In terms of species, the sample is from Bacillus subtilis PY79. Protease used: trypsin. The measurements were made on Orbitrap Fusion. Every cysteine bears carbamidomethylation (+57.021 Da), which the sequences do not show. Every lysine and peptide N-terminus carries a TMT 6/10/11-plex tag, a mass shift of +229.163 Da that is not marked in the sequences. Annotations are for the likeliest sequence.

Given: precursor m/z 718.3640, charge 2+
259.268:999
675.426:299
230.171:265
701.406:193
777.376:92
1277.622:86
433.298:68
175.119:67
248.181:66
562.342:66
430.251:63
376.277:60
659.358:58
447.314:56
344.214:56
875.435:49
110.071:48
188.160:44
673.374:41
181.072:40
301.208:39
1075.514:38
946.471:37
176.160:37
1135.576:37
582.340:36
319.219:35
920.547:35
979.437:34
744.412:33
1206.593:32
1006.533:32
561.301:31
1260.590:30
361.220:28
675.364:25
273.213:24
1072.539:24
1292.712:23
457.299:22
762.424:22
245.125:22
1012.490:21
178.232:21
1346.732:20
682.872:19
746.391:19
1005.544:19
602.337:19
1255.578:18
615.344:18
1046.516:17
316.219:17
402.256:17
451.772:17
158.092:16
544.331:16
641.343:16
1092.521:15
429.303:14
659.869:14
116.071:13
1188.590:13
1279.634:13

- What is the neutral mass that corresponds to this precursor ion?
  Neutral mass: 1434.713 Da; formula: (m/z − 1.00728) × 2.

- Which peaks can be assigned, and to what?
  y1 (175.119) | y3 (361.220) | y5 (561.301) | y7 (777.376) | y9 (979.437) | y10 (1092.521) | b1 (344.214) | b2 (457.299) | b3 (544.331) | b4 (659.358) | b5 (746.391) | b6 (875.435) | b7 (946.471) | b8 (1075.514) | y1-NH3 (158.092) | y2-NH3 (245.125) | b4-H2O (641.343) | a1 (316.219) | a2 (429.303) | tag ion (230.171)

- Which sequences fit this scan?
  NISDSEAEVSR
Chance of being right: 99%
Other candidates: none in contention

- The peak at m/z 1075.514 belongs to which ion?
  m/z 1075.514 corresponds to b8, i.e. the first 8 residues (NISDSEAE), charge 1+.